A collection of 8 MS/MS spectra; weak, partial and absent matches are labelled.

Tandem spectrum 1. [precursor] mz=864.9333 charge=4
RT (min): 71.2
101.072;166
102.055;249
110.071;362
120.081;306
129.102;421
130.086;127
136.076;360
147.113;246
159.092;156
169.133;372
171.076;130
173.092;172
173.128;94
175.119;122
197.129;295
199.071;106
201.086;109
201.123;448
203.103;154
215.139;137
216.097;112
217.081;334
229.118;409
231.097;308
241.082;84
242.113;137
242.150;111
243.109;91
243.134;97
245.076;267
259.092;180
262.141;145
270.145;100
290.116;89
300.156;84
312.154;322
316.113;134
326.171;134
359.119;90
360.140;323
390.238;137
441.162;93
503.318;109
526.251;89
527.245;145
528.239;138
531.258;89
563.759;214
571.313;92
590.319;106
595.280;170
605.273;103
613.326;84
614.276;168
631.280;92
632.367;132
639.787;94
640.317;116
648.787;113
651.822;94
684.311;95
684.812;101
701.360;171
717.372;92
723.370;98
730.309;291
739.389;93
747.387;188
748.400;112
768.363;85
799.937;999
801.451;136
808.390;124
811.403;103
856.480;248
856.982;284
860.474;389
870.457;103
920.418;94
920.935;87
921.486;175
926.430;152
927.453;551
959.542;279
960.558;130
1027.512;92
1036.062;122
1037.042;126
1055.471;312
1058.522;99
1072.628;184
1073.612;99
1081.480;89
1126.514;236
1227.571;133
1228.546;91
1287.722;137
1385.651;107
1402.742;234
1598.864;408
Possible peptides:
#1 DENQSRPVEATSATEELPVDSQLVLDELKDK at M+1 [99%]
Peaks accounted for: 101.07 is Q immonium, 102.06 is E immonium, 129.10 is y1-H2O, 130.09 is y1-NH3, 147.11 is y1, 217.08 is a2, 245.08 is b2, 262.14 is y2, 300.16 is VEA internal, 312.15 is PVD internal, 326.17 is PVE internal, 359.12 is b3, 360.14 is TEE internal, 390.24 is y3, 503.32 is y4, 527.25 is PVDSQ internal, 528.24 is b9^2, 563.76 is b10^2, 571.31 is y15^3, 605.27 is b11-H2O^2, 614.28 is b11^2, 632.37 is y5, 648.79 is b12-H2O^2, 684.31 is b13-H2O^2, 684.81 is b13-NH3^2, 730.31 is b6, 747.39 is y6, 799.94 is y14^2, 856.48 is y15^2, 856.98 is y15^2+i, 860.47 is y7, 920.42 is b17-H2O^2, 926.43 is b8, 959.54 is y8, 1036.06 is y18^2, 1055.47 is b9, 1072.63 is y9, 1126.51 is b10, 1227.57 is b11, 1287.72 is y11, 1385.65 is b13, 1402.74 is y12, 1598.86 is y14

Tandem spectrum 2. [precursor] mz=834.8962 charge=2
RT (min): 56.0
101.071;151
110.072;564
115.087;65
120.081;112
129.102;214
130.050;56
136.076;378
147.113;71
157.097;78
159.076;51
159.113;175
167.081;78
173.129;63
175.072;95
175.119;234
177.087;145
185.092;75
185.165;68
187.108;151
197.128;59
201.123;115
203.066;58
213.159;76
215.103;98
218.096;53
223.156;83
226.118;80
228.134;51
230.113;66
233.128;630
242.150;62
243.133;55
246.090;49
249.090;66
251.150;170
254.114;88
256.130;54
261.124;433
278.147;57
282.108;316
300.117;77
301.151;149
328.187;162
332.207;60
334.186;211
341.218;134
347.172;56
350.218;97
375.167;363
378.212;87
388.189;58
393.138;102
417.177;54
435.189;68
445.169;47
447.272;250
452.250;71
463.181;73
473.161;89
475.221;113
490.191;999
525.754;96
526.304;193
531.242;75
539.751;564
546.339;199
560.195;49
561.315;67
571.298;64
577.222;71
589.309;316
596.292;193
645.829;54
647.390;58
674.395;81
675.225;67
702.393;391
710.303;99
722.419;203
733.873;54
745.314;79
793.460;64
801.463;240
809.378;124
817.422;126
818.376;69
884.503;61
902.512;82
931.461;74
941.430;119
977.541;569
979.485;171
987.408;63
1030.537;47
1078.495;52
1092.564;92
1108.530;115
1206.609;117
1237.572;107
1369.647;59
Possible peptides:
#1 DSPYNDPSAPVHIVTG [99%]
Peaks accounted for: 110.07 is H immonium, 136.08 is Y immonium, 159.08 is y2-H2O, 175.07 is a2, 177.09 is y2, 203.07 is b2, 256.13 is PSA internal, 282.11 is b3-H2O, 300.12 is b3, 334.19 is PVH internal, 350.22 is VHI internal, 375.17 is PYN internal, 393.14 is YND internal, 435.19 is a4, 445.17 is b4-H2O, 447.27 is PVHI internal, 452.25 is PSAPV internal, 463.18 is b4, 490.19 is PYND internal, 526.30 is y5, 546.34 is PVHIV internal, 560.20 is b5-NH3, 577.22 is b5, 589.31 is PSAPVH internal, 647.39 is PVHIVT internal, 675.23 is b6-NH3, 722.42 is y7, 733.87 is y14^2, 793.46 is y8, 977.54 is y10, 1092.56 is y11, 1206.61 is y12

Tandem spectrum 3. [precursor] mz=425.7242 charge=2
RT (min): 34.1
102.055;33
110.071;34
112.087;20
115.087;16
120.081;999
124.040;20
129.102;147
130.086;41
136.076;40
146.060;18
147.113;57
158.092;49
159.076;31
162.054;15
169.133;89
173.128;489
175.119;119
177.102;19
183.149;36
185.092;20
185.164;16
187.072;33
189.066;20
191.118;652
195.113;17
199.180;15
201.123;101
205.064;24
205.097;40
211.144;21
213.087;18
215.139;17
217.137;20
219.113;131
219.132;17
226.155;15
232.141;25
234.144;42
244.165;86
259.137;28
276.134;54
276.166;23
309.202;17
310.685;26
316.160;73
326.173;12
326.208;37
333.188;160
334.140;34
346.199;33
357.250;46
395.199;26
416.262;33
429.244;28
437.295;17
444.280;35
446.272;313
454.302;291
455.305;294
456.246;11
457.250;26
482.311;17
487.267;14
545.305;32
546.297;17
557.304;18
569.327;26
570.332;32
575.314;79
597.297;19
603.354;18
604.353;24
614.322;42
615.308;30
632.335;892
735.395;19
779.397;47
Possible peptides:
#1 AFGEIGTR [99%]
Peaks accounted for: 102.06 is E immonium, 112.09 is R-NH3 immonium, 120.08 is F immonium, 158.09 is y1-NH3, 159.08 is GT internal, 175.12 is y1, 177.10 is FG-CO internal, 187.07 is GE internal, 191.12 is a2, 205.10 is FG internal, 219.11 is b2, 259.14 is y2-NH3, 276.13 is b3, 276.17 is y2, 316.16 is y3-NH3, 333.19 is y3, 334.14 is FGE internal, 429.24 is y4-NH3, 446.27 is y4, 557.30 is y5-H2O, 575.31 is y5, 614.32 is y6-H2O, 615.31 is y6-NH3, 632.34 is y6, 779.40 is y7

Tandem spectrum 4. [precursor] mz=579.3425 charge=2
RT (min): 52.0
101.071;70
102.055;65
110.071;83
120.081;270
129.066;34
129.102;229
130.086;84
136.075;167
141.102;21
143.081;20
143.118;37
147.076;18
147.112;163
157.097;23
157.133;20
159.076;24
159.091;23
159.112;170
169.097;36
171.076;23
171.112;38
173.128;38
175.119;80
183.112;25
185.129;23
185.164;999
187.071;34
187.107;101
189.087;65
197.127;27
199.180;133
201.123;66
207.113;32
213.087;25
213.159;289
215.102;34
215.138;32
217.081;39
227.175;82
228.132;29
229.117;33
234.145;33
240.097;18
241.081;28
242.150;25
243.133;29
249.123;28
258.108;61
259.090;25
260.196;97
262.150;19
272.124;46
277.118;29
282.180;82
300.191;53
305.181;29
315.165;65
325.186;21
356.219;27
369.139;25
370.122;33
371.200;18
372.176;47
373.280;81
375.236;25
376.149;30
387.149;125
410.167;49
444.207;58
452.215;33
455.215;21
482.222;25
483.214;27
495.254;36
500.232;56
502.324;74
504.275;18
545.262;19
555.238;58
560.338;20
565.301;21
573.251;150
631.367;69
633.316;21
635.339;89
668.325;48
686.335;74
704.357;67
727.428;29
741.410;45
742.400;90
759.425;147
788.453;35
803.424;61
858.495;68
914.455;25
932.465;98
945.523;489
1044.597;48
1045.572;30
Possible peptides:
#1 LVSVQEEILK [99%]
Peaks accounted for: 101.07 is Q immonium, 102.06 is E immonium, 129.10 is y1-H2O, 130.09 is y1-NH3, 147.11 is y1, 159.11 is VS-CO internal, 169.10 is VS-H2O internal, 185.16 is a2, 187.11 is VS internal, 199.18 is IL-CO internal, 213.16 is b2, 215.14 is EI-CO internal, 227.18 is IL internal, 228.13 is VQ internal, 240.10 is QE-H2O internal, 241.08 is EE-H2O internal, 243.13 is EI internal, 258.11 is QE internal, 259.09 is EE internal, 260.20 is y2, 282.18 is b3-H2O, 300.19 is b3, 315.17 is SVQ internal, 356.22 is EIL internal, 369.14 is QEE-H2O internal, 372.18 is EEI internal, 373.28 is y3, 387.15 is QEE internal, 444.21 is SVQE internal, 500.23 is QEEI internal, 502.32 is y4, 631.37 is y5, 741.41 is y6-H2O, 742.40 is y6-NH3, 759.43 is y6, 858.50 is y7, 945.52 is y8, 1044.60 is y9

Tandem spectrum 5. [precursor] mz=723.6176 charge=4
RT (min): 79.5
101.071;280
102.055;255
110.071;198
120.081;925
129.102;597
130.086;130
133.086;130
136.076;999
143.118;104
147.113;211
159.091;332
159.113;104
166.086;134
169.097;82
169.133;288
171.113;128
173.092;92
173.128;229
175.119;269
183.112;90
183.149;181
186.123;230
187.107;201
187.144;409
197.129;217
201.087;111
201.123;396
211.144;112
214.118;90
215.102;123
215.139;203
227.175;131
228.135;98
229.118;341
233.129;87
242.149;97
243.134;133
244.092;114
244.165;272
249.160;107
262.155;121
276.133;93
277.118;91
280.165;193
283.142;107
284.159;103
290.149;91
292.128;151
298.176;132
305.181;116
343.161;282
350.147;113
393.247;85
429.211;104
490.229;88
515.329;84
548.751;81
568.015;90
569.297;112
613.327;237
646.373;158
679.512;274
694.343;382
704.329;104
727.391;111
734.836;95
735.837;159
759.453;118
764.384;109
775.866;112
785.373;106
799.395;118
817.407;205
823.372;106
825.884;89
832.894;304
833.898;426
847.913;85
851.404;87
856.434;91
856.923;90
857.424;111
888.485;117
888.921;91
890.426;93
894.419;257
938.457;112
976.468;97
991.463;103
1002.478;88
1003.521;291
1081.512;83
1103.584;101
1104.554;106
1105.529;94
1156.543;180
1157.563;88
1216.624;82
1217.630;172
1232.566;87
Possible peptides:
#1 KLENEIKNEWLEANVSVAEPYESAK at M+1 [70%]
#2 KLENEIKN(+0.98)EWLEANVSVAEPYESAK [10%]
Peaks accounted for (first sequence): 102.06 is E immonium, 129.10 is y1-H2O, 130.09 is y1-NH3, 136.08 is Y immonium, 147.11 is y1, 159.09 is W immonium, 201.12 is y2-NH3, 305.18 is y3, 694.34 is y6, 727.39 is b6, 823.37 is y7, 847.91 is b14-NH3^2, 856.43 is b14^2, 894.42 is y8, 976.47 is y9-NH3

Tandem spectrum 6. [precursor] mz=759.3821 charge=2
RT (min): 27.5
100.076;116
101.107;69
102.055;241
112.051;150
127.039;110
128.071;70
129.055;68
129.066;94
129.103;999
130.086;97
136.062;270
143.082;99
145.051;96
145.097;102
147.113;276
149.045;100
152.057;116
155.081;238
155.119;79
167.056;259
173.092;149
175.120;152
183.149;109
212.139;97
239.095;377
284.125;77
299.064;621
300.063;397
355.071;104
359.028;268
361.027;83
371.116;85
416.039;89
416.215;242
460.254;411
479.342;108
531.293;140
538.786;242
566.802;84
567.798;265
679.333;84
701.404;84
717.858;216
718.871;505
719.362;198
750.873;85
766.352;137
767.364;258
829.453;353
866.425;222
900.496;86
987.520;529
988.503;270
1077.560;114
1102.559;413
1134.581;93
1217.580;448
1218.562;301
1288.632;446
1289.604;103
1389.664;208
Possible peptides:
#1 KTAN(+0.98)DSAAGAVAPTSR [99%]
Peaks accounted for: 101.11 is a1, 175.12 is y1, 212.14 is b2-H2O, 416.22 is b4, 460.25 is y4, 531.29 is y5, 701.40 is y7, 750.87 is parent-NH3^2, 829.45 is y9, 900.50 is y10, 987.52 is y11, 1102.56 is y12, 1217.58 is y13, 1288.63 is y14, 1389.66 is y15

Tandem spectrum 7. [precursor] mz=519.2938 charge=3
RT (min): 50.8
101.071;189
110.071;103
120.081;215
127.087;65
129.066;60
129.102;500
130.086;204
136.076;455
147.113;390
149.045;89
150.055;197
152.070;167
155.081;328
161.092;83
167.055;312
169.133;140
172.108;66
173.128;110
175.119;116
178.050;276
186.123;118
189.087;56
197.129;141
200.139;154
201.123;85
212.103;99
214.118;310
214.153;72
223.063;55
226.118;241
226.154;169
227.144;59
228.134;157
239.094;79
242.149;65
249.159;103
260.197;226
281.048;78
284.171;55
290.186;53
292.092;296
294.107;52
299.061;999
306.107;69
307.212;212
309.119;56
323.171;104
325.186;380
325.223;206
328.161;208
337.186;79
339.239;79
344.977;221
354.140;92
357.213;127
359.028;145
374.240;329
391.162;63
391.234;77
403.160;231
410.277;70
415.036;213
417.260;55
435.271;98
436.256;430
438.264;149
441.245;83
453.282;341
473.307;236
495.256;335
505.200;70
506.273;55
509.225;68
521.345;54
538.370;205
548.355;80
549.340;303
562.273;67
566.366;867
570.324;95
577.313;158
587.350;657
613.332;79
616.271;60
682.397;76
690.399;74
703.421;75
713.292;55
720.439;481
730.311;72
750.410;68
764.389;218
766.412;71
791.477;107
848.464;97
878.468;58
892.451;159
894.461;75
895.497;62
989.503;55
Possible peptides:
#1 KIAPKDNQFAFFK at M+2 [35%]
Peaks accounted for: 101.07 is Q immonium, 120.08 is F immonium, 129.10 is y1-H2O, 130.09 is y1-NH3, 147.11 is y1, 197.13 is b4-NH3^2, 410.28 is b4, 441.25 is y3, 495.26 is y4-NH3, 521.35 is b5-NH3, 538.37 is b5, 750.41 is b7-NH3, 878.47 is b8-NH3, 895.50 is b8

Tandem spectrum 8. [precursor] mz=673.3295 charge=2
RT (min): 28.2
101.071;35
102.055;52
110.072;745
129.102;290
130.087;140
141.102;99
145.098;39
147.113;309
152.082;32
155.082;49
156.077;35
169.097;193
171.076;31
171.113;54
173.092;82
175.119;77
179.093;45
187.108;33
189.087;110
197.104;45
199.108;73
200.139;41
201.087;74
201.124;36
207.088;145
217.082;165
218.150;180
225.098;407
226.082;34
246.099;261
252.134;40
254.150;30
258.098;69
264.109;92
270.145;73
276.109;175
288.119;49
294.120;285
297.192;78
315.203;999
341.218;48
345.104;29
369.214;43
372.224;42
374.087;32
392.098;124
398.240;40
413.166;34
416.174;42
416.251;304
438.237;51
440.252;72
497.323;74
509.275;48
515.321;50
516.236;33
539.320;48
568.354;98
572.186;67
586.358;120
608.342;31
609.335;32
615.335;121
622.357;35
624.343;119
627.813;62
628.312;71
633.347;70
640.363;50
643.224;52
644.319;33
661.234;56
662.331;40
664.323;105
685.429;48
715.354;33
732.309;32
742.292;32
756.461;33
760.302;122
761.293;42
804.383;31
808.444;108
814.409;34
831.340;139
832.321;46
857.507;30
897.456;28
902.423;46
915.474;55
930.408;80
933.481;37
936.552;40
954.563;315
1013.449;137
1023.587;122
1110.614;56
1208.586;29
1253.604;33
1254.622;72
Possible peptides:
#1 HSS(+79.97)PTAVAVTPAK [99%]
Peaks accounted for: 110.07 is H immonium, 129.10 is y1-H2O, 130.09 is y1-NH3, 141.10 is PA-CO internal, 145.10 is TA-CO internal, 147.11 is y1, 155.08 is TA-H2O internal, 169.10 is PA internal, 171.11 is AV internal, 173.09 is TA internal, 197.10 is a2, 199.11 is PT internal, 200.14 is y2-H2O, 201.12 is y2-NH3, 207.09 is b2-H2O, 218.15 is y2, 225.10 is b2, 252.13 is PTA-H2O internal, 270.15 is PTA internal, 294.12 is b3-H3PO4, 297.19 is y3-H2O, 315.20 is y3, 341.22 is AVAV internal, 369.21 is PTAV internal, 374.09 is b3-H2O, 392.10 is b3, 398.24 is y4-H2O, 416.17 is b8^2, 416.25 is y4, 440.25 is PTAVA internal, 515.32 is y5, 516.24 is b10^2, 539.32 is PTAVAV internal, 572.19 is b5-H2O, 586.36 is y6, 624.34 is parent-H3PO4^2, 643.22 is b6-H2O, 661.23 is b6, 662.33 is b7-H3PO4, 664.32 is parent-H2O^2, 685.43 is y7, 732.31 is a7, 742.29 is b7-H2O, 756.46 is y8, 760.30 is b7, 831.34 is b8, 857.51 is y9, 930.41 is b9, 933.48 is b10-H3PO4, 936.55 is y10-H2O, 954.56 is y10, 1013.45 is b10-H2O, 1023.59 is y11-H3PO4, 1110.61 is y12-H3PO4, 1208.59 is y12

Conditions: The material is from Drosophila melanogaster. Enzymatic digestion was performed using trypsin. Peptides were fragmented with HCD and the spectra were recorded on Q Exactive.